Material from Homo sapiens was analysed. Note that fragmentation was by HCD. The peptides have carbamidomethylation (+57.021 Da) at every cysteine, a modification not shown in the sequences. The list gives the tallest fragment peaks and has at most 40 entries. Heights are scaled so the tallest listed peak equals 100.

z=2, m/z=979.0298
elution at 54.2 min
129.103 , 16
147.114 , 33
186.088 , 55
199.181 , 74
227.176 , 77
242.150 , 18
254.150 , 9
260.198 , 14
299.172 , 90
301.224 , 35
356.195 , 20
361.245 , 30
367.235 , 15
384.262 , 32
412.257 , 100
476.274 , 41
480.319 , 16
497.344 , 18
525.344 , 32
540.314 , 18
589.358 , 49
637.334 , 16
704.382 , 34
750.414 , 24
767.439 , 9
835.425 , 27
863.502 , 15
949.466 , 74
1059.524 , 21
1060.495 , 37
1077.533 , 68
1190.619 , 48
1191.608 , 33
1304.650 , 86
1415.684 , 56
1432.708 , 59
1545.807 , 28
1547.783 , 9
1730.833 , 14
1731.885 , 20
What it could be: {"ILGQIQNLQNMDLDTIK": 0.99}
Chemical formula: C84H145N23O28S; Intensity explained: 87%; Bond coverage: 14 of 16; Source protein: Complexin-4 (CPLX4, Q7Z7G2); Position in protein: 123-139; Protein's organism: Homo sapiens; Observed mass: 1956.045 Da; Order not shown by the fragments: G3-Q4
Marked peaks: 129.103 (y1-18); 147.114 (y1); 186.088 (internal GQ); 199.181 (a2); 227.176 (b2); 242.150 (internal QI); 260.198 (y2); 299.172 (internal LGQ); 356.195 (internal IQN); 361.245 (y3); 384.262 (a4); 412.257 (b4); 476.274 (y4); 497.344 (a5); 525.344 (b5); 589.358 (y5); 704.382 (y6); 750.414 (b7-17); 767.439 (b7); 835.425 (y7); 863.502 (b8-17); 949.466 (y8); 1059.524 (y9-18); 1060.495 (y9-17); 1077.533 (y9); 1190.619 (y10); 1304.650 (y11); 1415.684 (y12-17); 1432.708 (y12); 1545.807 (y13)